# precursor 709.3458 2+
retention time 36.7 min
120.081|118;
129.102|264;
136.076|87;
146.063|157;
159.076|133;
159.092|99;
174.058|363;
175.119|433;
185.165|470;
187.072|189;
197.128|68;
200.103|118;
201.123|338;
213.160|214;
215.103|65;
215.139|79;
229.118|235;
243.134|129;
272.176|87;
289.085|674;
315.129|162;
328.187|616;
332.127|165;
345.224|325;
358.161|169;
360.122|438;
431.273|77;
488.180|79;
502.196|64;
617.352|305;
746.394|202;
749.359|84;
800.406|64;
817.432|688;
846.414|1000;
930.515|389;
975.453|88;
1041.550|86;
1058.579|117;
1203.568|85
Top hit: (ac)-MDAQIAEWQKR - firm
Explained intensity: 52%
Protein: glutamate--tRNA ligase (AA0117_g2726, A0A177DS52)
Protein positions: 1-11
Precursor neutral mass: 1416.677 Da
Marked peaks:
a1	146.063
int(DA-CO)	159.076
imm(W)	159.092
b1	174.058
y1	175.119
int(DA)	187.072
int(AQ)	200.103
b2	289.085
int(DAQ)	315.129
a3	332.127
b3	360.122
y3	431.273
b4	488.180
y4	617.352
y5	746.394
y6-NH3	800.406
y6	817.432
y7	930.515
y8-NH3	1041.550
y8	1058.579

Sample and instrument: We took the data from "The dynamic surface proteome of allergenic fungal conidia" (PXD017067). Conditions of this sample: organism: Alternaria alternata; material: resting conidia. The protease used was trypsin. The instrument was Q Exactive.